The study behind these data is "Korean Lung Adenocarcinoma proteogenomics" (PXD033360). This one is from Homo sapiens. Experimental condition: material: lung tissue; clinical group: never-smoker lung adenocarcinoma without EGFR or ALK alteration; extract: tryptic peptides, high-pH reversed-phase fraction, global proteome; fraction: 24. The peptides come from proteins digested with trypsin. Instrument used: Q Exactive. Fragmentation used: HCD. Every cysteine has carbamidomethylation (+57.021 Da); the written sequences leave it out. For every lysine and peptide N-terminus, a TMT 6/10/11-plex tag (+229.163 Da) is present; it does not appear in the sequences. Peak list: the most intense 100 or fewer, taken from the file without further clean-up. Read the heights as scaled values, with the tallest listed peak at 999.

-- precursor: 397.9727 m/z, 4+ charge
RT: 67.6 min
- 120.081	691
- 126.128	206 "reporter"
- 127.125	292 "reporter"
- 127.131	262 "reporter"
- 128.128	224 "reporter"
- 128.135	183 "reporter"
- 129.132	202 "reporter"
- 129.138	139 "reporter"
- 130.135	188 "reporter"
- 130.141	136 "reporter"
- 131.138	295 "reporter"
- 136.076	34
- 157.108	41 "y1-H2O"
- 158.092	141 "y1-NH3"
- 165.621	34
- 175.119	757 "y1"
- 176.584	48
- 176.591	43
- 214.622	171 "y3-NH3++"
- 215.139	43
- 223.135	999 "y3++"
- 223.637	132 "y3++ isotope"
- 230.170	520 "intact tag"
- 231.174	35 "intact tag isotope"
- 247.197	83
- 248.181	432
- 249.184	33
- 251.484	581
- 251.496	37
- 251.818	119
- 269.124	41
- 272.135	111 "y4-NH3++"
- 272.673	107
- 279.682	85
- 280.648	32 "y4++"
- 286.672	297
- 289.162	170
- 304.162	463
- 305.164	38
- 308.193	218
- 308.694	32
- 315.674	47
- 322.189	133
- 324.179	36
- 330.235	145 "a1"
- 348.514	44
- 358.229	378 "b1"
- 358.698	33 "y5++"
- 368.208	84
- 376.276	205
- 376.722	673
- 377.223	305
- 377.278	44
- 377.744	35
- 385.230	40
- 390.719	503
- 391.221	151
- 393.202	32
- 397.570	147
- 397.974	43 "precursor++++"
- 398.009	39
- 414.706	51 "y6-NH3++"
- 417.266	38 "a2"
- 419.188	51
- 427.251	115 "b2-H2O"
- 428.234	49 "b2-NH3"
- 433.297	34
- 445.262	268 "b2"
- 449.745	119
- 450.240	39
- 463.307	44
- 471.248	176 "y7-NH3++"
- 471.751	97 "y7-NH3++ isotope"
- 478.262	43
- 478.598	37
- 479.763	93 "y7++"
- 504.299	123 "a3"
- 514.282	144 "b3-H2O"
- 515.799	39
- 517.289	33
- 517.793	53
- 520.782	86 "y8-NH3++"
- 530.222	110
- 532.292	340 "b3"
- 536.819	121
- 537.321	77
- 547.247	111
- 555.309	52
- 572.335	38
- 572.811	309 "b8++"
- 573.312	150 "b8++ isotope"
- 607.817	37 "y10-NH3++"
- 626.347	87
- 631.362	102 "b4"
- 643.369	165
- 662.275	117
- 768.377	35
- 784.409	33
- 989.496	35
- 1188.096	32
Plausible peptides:
1) QSSVLERDNRR | 0.99
Mods: only the fixed ones
Monoisotopic mass: 1587.8644 Da
Matched intensity: 51%
Bonds covered: 8 of 10
Taxon: Homo sapiens
Residues whose order the peaks leave open: L5-E6, N9-R10
Likely also present: RGEAHFDQDER, 4+, precursor 397.95. Ions: y2 304.162, y3 419.188, y4 547.247, b3 572.335, b4 643.369, y5 662.275